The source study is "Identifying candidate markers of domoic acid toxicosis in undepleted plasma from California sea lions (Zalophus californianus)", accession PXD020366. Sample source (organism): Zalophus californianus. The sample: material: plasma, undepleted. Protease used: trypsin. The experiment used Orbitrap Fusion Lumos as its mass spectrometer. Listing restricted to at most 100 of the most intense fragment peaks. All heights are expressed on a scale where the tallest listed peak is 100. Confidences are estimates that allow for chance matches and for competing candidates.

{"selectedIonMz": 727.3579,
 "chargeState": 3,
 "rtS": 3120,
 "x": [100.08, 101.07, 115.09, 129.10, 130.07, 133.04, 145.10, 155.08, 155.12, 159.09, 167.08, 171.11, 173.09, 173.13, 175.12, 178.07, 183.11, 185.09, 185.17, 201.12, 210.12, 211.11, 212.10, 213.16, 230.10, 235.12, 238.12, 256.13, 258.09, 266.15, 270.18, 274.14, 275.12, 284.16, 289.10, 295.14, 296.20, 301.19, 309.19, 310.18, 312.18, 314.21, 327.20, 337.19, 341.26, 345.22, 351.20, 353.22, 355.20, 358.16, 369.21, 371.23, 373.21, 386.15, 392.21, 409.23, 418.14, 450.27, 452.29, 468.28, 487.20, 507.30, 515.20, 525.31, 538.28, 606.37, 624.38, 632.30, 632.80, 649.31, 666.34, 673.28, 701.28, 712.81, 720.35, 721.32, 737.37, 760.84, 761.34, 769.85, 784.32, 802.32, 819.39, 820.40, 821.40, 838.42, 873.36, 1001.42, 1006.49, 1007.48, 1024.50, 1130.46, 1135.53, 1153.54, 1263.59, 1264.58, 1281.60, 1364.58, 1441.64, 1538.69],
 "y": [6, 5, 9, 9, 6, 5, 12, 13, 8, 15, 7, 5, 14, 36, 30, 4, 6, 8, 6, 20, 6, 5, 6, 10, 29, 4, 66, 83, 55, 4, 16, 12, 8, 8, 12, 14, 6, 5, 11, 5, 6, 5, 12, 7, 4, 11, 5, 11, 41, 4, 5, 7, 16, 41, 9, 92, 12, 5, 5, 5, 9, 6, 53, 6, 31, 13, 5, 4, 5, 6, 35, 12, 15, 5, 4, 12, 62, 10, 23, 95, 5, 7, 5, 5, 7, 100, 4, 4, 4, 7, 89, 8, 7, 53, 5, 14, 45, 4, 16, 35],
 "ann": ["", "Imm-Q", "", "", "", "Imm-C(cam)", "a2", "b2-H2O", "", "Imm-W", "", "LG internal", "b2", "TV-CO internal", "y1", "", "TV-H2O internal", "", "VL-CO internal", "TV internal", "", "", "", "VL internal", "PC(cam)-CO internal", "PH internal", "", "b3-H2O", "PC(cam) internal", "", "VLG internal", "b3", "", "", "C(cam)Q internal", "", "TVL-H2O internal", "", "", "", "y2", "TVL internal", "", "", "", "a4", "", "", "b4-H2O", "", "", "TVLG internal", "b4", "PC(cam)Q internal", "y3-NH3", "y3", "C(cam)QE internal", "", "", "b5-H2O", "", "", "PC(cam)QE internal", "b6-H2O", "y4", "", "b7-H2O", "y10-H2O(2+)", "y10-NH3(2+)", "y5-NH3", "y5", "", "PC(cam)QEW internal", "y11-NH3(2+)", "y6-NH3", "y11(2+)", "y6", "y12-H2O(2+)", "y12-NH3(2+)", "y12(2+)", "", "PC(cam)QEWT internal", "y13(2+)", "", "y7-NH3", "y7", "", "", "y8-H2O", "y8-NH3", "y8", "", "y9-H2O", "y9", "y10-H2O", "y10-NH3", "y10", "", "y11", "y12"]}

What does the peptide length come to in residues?
Length: 19 residues.

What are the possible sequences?
1) ATTVLGVPC(cam)QEWTAQEPHR [confident]